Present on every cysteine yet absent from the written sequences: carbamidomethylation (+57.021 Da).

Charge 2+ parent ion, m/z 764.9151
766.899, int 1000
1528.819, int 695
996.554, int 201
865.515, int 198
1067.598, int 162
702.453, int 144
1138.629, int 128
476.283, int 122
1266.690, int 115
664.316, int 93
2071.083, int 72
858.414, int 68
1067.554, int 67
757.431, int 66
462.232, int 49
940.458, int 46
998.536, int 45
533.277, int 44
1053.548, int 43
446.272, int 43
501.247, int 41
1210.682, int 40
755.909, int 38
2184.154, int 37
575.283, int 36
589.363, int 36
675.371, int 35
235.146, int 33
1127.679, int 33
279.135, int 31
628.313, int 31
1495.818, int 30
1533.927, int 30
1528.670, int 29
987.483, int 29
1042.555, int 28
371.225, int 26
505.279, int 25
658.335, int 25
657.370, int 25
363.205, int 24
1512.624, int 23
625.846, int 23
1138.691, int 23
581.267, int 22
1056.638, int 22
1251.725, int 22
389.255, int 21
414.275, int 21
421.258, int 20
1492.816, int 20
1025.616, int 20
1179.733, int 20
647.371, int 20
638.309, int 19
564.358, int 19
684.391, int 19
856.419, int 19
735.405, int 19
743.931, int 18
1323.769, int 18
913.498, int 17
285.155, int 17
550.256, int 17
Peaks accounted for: 1528.819: prec, 996.554: y7, 865.515: y6, 1067.598: y8, 702.453: y5, 1138.629: y9, 476.283: y3, 1266.690: y11, 664.316: b7, 462.232: b5, 940.458: b9, 533.277: b6, 1053.548: b10, 755.909: prec-H2O(2+), 589.363: y4, 235.146: a2, 505.279: a6, 389.255: y2
Candidates:
1) YVGAAAMYLISK[+86.0368]R (confidence 90%)
PTMs: hydroxyisobutyrylation on K12; Molecular formula: C70H113N17O19S; Precursor mass error: +2.4 ppm; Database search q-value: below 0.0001; Species: Mus musculus; Stretches of unproven order: Y1-V2, G3-A4, K12-R13

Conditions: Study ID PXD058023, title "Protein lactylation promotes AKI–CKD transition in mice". The sample material stems from Mus musculus. Protein cleavage by trypsin. Recorded on timsTOF Pro. Where isotope peaks gave a fragment's charge, it was converted to its singly charged m/z.